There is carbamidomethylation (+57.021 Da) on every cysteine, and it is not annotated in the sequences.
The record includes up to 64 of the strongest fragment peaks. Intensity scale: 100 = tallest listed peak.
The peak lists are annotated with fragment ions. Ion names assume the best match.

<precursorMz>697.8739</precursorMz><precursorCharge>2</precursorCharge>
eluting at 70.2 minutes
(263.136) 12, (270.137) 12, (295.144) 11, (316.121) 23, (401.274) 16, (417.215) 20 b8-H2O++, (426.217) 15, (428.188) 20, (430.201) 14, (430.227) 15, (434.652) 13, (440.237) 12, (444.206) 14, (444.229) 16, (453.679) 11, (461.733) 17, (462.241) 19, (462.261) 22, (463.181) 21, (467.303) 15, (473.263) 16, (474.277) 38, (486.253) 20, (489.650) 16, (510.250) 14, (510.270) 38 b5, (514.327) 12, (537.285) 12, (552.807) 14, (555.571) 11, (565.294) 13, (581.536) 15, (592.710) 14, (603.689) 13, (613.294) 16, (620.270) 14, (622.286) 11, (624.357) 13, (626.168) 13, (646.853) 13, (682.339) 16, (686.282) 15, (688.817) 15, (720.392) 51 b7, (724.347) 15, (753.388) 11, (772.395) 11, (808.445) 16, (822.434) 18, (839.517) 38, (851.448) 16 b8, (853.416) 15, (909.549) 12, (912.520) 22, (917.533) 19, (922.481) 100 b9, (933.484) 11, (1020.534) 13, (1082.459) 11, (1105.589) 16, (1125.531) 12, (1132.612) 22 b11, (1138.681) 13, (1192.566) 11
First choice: STHLAPLMAPILM 0.65

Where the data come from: Experimental condition: organism: Macaca fascicularis; material: sperm. Digest: trypsin. Instrument: timsTOF Pro.